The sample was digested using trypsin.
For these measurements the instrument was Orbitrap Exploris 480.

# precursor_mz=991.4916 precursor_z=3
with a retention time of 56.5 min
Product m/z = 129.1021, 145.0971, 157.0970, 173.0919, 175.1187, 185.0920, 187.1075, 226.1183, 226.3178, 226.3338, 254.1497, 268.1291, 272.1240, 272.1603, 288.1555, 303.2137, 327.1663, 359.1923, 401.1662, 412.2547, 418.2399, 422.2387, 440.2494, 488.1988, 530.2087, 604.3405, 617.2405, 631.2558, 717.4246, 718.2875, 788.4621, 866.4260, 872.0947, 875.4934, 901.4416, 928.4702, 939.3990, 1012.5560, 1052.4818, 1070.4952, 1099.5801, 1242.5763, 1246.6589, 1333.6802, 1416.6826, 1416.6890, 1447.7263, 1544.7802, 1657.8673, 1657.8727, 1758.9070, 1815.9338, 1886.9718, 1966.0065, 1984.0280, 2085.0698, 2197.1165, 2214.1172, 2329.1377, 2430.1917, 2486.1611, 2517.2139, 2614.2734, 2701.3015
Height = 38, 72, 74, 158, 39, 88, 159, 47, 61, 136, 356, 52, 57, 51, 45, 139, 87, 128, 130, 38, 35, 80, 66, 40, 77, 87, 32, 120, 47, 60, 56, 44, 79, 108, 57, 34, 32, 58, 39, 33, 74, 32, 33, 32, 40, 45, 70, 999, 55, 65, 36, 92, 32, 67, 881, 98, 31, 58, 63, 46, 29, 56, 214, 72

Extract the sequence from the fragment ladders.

The neutral mass calculated from the precursor m/z 991.4916 and charge 3+ is 2971.453 Da.

y series from the C-terminal end, starting value H2O + H+ (19.018):
y2 303.2137: +284.1959 = a gap that fits K + R (order open)
y3 418.2399: +115.0262 = D
y5 604.3405: +186.1006 = a gap that fits S + V (order open)
y6 717.4246: +113.0841 = L/I
y7 788.4621: +71.0375 = A
y8 875.4934: +87.0313 = S
y9 1012.5560: +137.0626 = H
y10 1099.5801: +87.0241 = S
y11 1246.6589: +147.0788 = F
y12 1333.6802: +87.0213 = S
y? 1447.7263: +114.0461 = a gap consistent with N, or G + G
y? 1544.7802: +97.0539 = P
y? 1657.8673: +113.0871 = L/I
y? 1758.9070: +101.0397 = T
y? 1815.9338: +57.0268 = G
y? 1886.9718: +71.0380 = A
y? 1984.0280: +97.0562 = P
y? 2085.0698: +101.0418 = T
y? 2214.1172: +129.0474 = E
y? 2329.1377: +115.0205 = D
y? 2430.1917: +101.0540 = T
y? 2517.2139: +87.0222 = S
y? 2614.2734: +97.0595 = P
y? 2701.3015: +87.0281 = S
MH+ - last y ion: 271.16 = an unassigned stretch

b ladder from the N-terminus, baseline proton = 1.007:
b2 173.0919: +172.0846 = a gap that fits A + T (order open)
b3 272.1603: +99.0684 = V
b4 359.1923: +87.0320 = S

These steps get as far as {172.0846}VSPSTDETPAGTLP{114.0461}SFSHSAL{186.1006}D{284.1959}, leaving the gaps open. L is written for L/I.

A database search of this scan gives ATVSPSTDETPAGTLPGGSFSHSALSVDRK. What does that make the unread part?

AT weighs 172.085, for the gap of 172.0846.
GG weighs 114.043, for the gap of 114.0461.
SV weighs 186.100, for the gap of 186.1006.
RK weighs 284.196, for the gap of 284.1959.
Calculated mass 2971.452 Da; observed 2971.453 Da.

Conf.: high, 99%
Interpreted peaks: 129.1021 (y(1)-H2O+), 145.0971 (a(2)+), 157.0970 (internal SP-CO), 173.0919 (b(2)+), 185.0920 (internal SP), 187.1075 (internal VS), 226.1183 (internal PAG), 254.1497 (b(3)-H2O+), 272.1240 (internal SPS), 272.1603 (b(3)+), 288.1555 (internal TVS), 303.2137 (y(2)+), 327.1663 (internal TPAG), 359.1923 (b(4)+), 401.1662 (internal PSTD), 418.2399 (y(3)+), 440.2494 (internal PAGTL), 530.2087 (internal PSTDE), 604.3405 (y(5)+), 631.2558 (internal PSTDET), 717.4246 (y(6)+), 788.4621 (y(7)+), 875.4934 (y(8)+), 1012.5560 (y(9)+), 1099.5801 (y(10)+), 1246.6589 (y(11)+), 1333.6802 (y(12)+), 1447.7263 (y(14)+), 1544.7802 (y(15)+), 1657.8673 (y(16)+), 1758.9070 (y(17)+), 1815.9338 (y(18)+), 1886.9718 (y(19)+), 1966.0065 (y(20)-H2O+), 1984.0280 (y(20)+), 2085.0698 (y(21)+), 2214.1172 (y(22)+), 2329.1377 (y(23)+), 2430.1917 (y(24)+), 2517.2139 (y(25)+), 2614.2734 (y(26)+), 2701.3015 (y(27)+)